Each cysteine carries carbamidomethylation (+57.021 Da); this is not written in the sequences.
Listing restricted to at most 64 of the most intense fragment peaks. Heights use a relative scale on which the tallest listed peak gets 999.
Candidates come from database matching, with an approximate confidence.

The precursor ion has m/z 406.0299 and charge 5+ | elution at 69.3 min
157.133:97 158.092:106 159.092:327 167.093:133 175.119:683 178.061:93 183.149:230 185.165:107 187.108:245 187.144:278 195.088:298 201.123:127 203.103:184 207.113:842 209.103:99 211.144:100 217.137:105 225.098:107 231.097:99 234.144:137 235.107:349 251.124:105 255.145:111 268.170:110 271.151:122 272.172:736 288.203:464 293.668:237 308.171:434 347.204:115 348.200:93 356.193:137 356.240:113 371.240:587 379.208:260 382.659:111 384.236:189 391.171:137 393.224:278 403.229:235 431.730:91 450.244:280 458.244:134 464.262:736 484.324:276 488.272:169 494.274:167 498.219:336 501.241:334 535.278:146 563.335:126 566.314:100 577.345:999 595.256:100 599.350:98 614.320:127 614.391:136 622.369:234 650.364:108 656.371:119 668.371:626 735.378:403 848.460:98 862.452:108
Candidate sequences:
1. TENRIPLAGVIGHPISHSK: confident, 99%
Mods: none; Chemical formula: C89H148N28O26; Mass error: +0.6 ppm; Intensity explained: 16%; Cleavages seen: 9 of 18; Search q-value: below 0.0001; From protein: Shikimate dehydrogenase (NADP(+)) (aroE, Q5LLN1); Protein's organism: Ruegeria pomeroyi; Neutral mass: 2025.113 Da; Order taken from the database: T1-E2, N3-R4, L7-A8, G9-V10, G12-H13, P14-H17, S18-K19
Assignments: y(6) = 668.371, b(4) = 501.241, a(2) = 203.103, y(9)++ = 488.272, b(6)++ = 356.193, y(2) = 234.144, b(5) = 614.320, y(6)-H2O = 650.364, y(8) = 862.452, b(4)++ = 251.124, y(11)++ = 566.314, b(2) = 231.097, y(17)+++ = 599.350, y(8)++ = 431.730
Likely interfering peptide: AVHAALGDIVPR, charge 3, m/z 406.90; its peaks: y(1) = 175.119, y(2) = 272.172, b(3) = 308.171, y(3) = 371.240, b(4) = 379.208, b(5) = 450.244, y(4) = 484.324, y(6) = 656.371, b(8) = 735.378, b(9) = 848.460

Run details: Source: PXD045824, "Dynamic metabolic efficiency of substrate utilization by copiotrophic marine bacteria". The study's record names Alteromonas macleodii and Ruegeria pomeroyi DSS-3. The protein sample was treated with trypsin for digestion. The instrument in this experiment was Orbitrap Fusion.